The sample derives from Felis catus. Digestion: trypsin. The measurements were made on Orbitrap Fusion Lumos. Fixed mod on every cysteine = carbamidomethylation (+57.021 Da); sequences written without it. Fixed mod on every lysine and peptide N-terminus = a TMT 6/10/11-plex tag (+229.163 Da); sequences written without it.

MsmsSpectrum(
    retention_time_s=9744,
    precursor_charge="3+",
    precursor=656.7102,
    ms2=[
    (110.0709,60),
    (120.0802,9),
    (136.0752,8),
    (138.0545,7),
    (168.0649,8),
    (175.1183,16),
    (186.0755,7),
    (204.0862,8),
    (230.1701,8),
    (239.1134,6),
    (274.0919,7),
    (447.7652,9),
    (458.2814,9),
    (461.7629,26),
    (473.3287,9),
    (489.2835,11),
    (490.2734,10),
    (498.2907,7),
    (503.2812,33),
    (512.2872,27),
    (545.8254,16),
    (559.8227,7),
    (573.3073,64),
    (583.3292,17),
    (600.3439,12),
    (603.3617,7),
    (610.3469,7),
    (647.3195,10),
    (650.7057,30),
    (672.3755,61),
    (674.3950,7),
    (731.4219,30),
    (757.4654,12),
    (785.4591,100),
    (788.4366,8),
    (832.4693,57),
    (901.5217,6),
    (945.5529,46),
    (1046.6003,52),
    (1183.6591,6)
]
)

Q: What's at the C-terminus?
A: Arginine, symbol R.

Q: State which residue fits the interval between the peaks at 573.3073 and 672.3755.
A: The step is 99.0682; valine (V) has residue mass 99.0684 and matches it.

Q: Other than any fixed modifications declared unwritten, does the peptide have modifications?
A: The answer is no.

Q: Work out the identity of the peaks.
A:
175.1183 → y1 +R
603.3617 → y5
674.3950 → y6 +A
731.4219 → y7 +G
832.4693 → y8 +T
945.5529 → y9 +L
1046.6003 → y10 +T
1183.6591 → y11 +H
458.2814 → b2 +ID
573.3073 → b3 +D
672.3755 → b4 +V
785.4591 → b5 +L
461.7629 → b6(2+) +H
512.2872 → b7(2+) +T
583.3292 → y11-H2O(2+)
503.2812 → b7-H2O(2+)
559.8227 → b8-H2O(2+)
610.3469 → b9-H2O(2+)
757.4654 → a5
650.7057 → precursor-H2O(3+)
239.1134 → internal HT
110.0709 → H immonium
230.1701 → whole tag

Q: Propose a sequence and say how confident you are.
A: IDDVLHTLTGAMALLR - near certain, 99%